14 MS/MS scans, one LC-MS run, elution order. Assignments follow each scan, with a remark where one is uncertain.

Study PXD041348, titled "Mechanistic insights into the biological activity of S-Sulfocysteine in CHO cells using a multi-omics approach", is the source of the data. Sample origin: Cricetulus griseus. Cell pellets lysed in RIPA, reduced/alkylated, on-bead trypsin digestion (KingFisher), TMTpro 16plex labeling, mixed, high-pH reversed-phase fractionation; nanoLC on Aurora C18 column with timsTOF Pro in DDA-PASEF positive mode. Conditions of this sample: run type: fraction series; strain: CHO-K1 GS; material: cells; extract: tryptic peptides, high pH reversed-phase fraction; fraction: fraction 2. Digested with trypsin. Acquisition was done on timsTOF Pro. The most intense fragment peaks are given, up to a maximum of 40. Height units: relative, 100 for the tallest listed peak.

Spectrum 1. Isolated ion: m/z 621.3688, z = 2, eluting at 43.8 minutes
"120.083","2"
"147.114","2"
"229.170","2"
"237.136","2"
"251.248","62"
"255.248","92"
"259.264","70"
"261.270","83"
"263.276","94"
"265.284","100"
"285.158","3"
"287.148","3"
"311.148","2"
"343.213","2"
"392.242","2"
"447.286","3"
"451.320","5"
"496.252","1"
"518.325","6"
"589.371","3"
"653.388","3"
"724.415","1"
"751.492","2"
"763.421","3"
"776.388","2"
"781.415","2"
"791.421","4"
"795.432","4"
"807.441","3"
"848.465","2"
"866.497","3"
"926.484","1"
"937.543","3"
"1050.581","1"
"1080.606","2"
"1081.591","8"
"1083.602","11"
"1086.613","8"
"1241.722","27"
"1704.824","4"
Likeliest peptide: [TMTpro]-AAAASDK[TMTpro] (confidence 90%)
Explained intensity: 5%
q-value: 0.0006
From protein: Vitamin K-dependent gamma-carboxylase (Ggcx, G3HPZ1)
Residues: 10-16
Organism: Cricetulus griseus
Measured neutral mass: 1240.723 Da
What each peak is: {"518.325": "b3", "451.320": "y1", "791.421": "b6", "653.388": "y3", "866.497": "y6", "447.286": "b2", "589.371": "b4", "763.421": "a6", "848.465": "y6-H2O", "724.415": "y4"}

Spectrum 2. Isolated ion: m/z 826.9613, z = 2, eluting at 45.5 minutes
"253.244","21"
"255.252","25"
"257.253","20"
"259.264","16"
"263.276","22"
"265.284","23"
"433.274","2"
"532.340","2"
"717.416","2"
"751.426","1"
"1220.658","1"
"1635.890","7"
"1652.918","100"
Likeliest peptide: [TMTpro]-QVANGQGENK[TMTpro] (confidence 90%)
Explained intensity: 45%
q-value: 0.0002
Measured neutral mass: 1651.908 Da
What each peak is: {"1652.918": "prec", "532.340": "b2", "717.416": "b4", "433.274": "b1", "1220.658": "y9", "751.426": "y4"}

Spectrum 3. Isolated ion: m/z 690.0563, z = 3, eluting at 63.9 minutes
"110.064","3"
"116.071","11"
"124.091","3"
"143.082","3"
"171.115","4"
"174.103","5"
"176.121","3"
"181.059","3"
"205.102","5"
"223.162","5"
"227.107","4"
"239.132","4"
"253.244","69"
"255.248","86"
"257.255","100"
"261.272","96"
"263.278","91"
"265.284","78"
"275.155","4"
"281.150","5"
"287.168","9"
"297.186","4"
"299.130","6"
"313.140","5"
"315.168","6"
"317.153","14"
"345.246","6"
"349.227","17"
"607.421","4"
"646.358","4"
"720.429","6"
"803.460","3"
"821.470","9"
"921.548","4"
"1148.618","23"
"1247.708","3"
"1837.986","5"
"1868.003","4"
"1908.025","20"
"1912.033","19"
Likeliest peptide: [TMTpro]-TVQSTVPEDAEK[TMTpro]R (confidence 90%)
Explained intensity: 6%
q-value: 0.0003
From protein: Dedicator of cytokinesis protein 11 isoform X2 (Dock11, A0A9J7GLG5)
Residues: 83-95
Organism: Cricetulus griseus
Measured neutral mass: 2067.147 Da
What each peak is: {"1148.618": "y7", "821.470": "b5", "720.429": "b4", "607.421": "y2", "1247.708": "y8", "803.460": "b5-H2O"}

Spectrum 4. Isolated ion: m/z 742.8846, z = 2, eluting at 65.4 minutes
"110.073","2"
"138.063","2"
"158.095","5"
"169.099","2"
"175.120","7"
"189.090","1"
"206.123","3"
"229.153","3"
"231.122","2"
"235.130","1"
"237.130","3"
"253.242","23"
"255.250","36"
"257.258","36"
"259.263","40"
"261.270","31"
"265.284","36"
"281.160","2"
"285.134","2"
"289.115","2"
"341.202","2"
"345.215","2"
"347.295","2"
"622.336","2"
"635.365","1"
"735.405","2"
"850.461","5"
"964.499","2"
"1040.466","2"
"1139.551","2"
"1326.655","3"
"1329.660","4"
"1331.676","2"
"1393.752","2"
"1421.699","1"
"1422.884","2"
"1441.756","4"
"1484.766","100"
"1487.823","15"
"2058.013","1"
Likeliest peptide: [TMTpro]-SETVLTC[Carbamidomethyl]ASGR (confidence 90%)
Explained intensity: 29%
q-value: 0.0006
From protein: Integrin alpha-3 (ITGA3, P17852)
Residues: 898-908
Organism: Cricetulus griseus
Measured neutral mass: 1483.755 Da
What each peak is: {"1484.766": "prec", "175.120": "y1", "158.095": "y1-NH3", "622.336": "b3", "964.499": "y9"}

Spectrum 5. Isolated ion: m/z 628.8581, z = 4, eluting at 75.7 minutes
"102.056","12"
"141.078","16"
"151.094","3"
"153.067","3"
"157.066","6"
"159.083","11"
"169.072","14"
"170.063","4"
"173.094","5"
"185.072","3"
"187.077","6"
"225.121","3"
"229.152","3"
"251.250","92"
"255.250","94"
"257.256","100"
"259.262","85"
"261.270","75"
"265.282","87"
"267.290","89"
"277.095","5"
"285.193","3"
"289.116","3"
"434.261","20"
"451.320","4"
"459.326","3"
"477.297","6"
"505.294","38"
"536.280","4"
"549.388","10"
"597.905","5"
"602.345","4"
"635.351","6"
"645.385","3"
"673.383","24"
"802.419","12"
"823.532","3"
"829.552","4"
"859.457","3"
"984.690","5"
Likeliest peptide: [TMTpro]-EAPAEGEGSDAPITK[TMTpro]K[TMTpro] (confidence 90%)
Explained intensity: 16%
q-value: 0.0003
Measured neutral mass: 2511.403 Da
What each peak is: {"505.294": "b2", "673.383": "b4", "434.261": "b1", "102.056": "E immonium", "802.419": "b5", "549.388": "y4^2", "477.297": "a2", "597.905": "y5^2", "602.345": "b3", "451.320": "y1", "859.457": "b6", "645.385": "a4"}

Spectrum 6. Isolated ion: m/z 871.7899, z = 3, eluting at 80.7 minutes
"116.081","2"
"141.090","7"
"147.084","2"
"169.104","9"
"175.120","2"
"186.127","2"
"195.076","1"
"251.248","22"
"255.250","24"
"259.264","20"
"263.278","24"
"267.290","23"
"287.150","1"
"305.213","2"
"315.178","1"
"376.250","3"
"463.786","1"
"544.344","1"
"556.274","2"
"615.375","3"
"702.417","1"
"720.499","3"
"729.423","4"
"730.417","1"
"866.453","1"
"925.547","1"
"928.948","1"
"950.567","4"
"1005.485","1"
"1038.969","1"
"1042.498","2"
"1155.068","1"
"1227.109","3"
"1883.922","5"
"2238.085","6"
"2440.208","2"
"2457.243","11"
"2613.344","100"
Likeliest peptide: [TMTpro]-APAANPVSSSSGMSDDDK[TMTpro]IR (confidence 90%)
Explained intensity: 43%
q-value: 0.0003
Measured neutral mass: 2612.348 Da
What each peak is: {"2613.344": "prec", "2238.085": "y19", "950.567": "y5", "729.423": "b5", "376.250": "b1", "615.375": "b4", "720.499": "y3", "175.120": "y1", "305.213": "whole tag", "925.547": "b7", "544.344": "b3", "1155.068": "b18-NH3^2"}

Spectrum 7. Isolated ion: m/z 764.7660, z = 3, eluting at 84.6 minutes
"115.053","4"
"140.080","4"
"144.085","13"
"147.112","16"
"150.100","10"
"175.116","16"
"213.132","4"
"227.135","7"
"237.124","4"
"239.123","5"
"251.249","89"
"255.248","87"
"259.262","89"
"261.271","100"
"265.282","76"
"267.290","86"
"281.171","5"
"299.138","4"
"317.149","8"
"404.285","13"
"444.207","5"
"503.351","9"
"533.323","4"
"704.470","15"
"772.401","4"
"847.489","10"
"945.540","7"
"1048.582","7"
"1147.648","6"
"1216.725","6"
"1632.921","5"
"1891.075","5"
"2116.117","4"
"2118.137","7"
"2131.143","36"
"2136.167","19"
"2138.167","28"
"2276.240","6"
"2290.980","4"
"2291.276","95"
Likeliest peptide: [TMTpro]-VVTGADVAQVNDDK[TMTpro]PR (confidence 90%)
Explained intensity: 10%
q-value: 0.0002
Measured neutral mass: 2291.276 Da
What each peak is: {"175.116": "y1", "704.470": "y3", "404.285": "b1", "847.489": "b6", "503.351": "b2", "2118.137": "b15", "1048.582": "y6", "1147.648": "y7", "772.401": "y11-NH3^2"}

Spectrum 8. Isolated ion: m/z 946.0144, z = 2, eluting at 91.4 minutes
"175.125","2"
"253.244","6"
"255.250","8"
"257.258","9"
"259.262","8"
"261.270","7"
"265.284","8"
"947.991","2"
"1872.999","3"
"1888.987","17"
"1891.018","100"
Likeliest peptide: [TMTpro]-LAQEQGGSDNSLLVR (confidence 60%); something unlisted (confidence 40%)
Measured neutral mass: 1890.014 Da
What each peak is: {"1891.018": "prec"}

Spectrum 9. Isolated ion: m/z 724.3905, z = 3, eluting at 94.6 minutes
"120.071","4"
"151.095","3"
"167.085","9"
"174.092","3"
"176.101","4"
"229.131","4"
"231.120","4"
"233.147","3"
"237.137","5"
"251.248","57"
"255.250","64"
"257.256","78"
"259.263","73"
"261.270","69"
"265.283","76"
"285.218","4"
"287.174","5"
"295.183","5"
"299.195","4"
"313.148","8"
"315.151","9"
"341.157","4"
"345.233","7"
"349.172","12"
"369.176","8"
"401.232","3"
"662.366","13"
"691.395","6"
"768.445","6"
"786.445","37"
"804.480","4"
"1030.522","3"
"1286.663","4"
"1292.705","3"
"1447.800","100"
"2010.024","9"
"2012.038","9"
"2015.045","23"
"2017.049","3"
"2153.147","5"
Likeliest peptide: [TMTpro]-AVESLMAANEEK[TMTpro]DR (confidence 60%); something unlisted (confidence 40%)
Measured neutral mass: 2170.150 Da
What each peak is: {"691.395": "b4", "804.480": "b5"}

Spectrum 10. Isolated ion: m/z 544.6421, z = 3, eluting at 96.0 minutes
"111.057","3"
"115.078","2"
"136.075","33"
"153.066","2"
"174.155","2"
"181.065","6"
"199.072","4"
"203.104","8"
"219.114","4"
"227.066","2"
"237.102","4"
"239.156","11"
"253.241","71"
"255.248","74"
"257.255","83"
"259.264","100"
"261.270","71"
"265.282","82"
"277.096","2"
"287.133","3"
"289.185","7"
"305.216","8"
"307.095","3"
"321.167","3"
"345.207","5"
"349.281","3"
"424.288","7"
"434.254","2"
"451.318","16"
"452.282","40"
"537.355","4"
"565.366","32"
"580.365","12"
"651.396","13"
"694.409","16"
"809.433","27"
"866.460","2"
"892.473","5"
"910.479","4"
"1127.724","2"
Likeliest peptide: [TMTpro]-FIEDTAAEK[TMTpro] (confidence 99%)
Explained intensity: 23%
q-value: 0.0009
Measured neutral mass: 1630.904 Da
What each peak is: {"452.282": "b1", "565.366": "b2", "809.433": "b4", "451.318": "y1", "694.409": "b3", "651.396": "y3", "580.365": "y2", "305.216": "whole tag", "424.288": "a1", "892.473": "b5-H2O", "910.479": "b5"}

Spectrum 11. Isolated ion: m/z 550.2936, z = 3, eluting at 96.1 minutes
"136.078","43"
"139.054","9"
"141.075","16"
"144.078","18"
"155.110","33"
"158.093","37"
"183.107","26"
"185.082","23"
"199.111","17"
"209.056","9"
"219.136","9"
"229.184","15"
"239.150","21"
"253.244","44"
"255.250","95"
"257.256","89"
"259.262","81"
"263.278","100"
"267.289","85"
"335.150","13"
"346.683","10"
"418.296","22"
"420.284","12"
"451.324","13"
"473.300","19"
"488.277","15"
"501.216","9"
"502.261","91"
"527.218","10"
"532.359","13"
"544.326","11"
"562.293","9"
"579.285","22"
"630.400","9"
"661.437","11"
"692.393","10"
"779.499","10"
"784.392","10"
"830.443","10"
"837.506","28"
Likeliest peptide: [TMTpro]-NC[Carbamidomethyl]LQVLDPETR (confidence 60%); something unlisted (confidence 40%)
Measured neutral mass: 1647.859 Da
What each peak is: {"502.261": "y4", "158.093": "y1-NH3", "579.285": "b2"}

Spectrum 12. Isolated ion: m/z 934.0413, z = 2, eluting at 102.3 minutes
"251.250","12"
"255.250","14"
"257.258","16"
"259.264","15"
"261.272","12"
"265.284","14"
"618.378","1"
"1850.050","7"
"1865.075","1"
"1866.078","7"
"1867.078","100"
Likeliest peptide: [TMTpro]-ELAEQTLNNVK[TMTpro] (confidence 60%); something unlisted (confidence 40%)
Measured neutral mass: 1866.068 Da
What each peak is: {"1867.078": "prec", "618.378": "b3"}

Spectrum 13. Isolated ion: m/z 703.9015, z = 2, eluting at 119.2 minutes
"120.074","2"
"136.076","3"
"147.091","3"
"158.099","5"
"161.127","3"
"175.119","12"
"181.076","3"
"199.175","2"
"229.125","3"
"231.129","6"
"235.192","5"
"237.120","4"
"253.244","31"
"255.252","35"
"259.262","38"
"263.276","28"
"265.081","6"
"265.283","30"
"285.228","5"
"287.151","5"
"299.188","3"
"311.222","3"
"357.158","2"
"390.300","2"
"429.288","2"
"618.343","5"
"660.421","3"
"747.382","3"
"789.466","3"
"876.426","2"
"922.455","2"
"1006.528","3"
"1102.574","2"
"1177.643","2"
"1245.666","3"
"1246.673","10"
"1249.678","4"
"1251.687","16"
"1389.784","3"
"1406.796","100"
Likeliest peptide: [TMTpro]-LLEEC[Carbamidomethyl]GLLR (confidence 90%)
Explained intensity: 33%
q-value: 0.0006
Measured neutral mass: 1405.788 Da
What each peak is: {"1406.796": "prec", "175.119": "y1", "618.343": "y5", "1006.528": "b6", "789.466": "b4", "747.382": "y6", "660.421": "b3", "876.426": "y7", "390.300": "a1"}

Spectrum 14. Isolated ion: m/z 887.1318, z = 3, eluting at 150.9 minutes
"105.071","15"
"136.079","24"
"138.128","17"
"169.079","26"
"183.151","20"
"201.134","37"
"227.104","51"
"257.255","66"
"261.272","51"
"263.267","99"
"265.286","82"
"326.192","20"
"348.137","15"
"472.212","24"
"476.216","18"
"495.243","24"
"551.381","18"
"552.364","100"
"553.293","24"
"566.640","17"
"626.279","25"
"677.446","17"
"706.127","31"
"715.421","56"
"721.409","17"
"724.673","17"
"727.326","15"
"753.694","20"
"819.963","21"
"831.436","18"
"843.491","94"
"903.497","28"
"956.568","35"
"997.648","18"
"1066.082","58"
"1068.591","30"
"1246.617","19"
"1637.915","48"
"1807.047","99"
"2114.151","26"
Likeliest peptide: [Acetyl]-SSPSQPEVPAPLDNLEIQYTK[TMTpro] (confidence 90%)
Explained intensity: 36%
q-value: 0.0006
Measured neutral mass: 2658.374 Da
What each peak is: {"552.364": "y2", "843.491": "y4", "1066.082": "y16^2", "715.421": "y3", "1637.915": "y11", "956.568": "y5", "1068.591": "y6-NH3", "903.497": "y13^2", "2114.151": "y16-NH3", "626.279": "b6", "553.293": "PLDNL internal"}